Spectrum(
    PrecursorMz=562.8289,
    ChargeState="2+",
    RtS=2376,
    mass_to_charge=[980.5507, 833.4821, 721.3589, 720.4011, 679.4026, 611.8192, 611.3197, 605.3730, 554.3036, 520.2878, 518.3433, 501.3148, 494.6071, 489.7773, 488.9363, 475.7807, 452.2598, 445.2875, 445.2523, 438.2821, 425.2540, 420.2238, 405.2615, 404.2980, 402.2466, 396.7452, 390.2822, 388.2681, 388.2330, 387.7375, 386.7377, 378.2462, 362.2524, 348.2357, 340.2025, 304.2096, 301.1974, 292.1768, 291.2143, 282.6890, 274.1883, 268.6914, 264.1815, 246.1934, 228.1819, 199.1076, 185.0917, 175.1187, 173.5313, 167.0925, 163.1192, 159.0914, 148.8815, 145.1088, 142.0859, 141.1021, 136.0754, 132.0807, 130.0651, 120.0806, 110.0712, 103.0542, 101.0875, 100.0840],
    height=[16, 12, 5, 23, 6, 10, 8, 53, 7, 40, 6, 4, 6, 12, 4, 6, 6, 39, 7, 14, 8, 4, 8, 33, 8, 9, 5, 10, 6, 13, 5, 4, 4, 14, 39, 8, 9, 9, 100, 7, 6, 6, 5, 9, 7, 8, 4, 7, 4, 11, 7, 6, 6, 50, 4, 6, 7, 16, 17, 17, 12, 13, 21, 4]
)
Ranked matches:
1. [+144.1021]-FLDSNIK[+144.1021]	0.99
Theoretical neutral mass: 1123.6481 Da
Error: -4.3 ppm
Bond coverage: 6 of 6
From protein: Apolipoprotein B-100 (APOB, P04114)
Residues: 1430-1436
Observed mass: 1123.643 Da
Residues the ladder does not order: none
Explained peaks: 291.2143 (y1), 605.3730 (y4), 145.1088 (whole tag), 520.2878 (b3), 404.2980 (y2), 720.4011 (y5), 120.0806 (immonium F), 833.4821 (y6), 292.1768 (b1), 405.2615 (b2), 518.3433 (y3), 274.1883 (y1-NH3), 721.3589 (b5), 264.1815 (a1), 501.3148 (y3-NH3)

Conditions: The sample was prepared from Homo sapiens. enzyme=trypsin. Instrument = LTQ Orbitrap; fragmentation = HCD.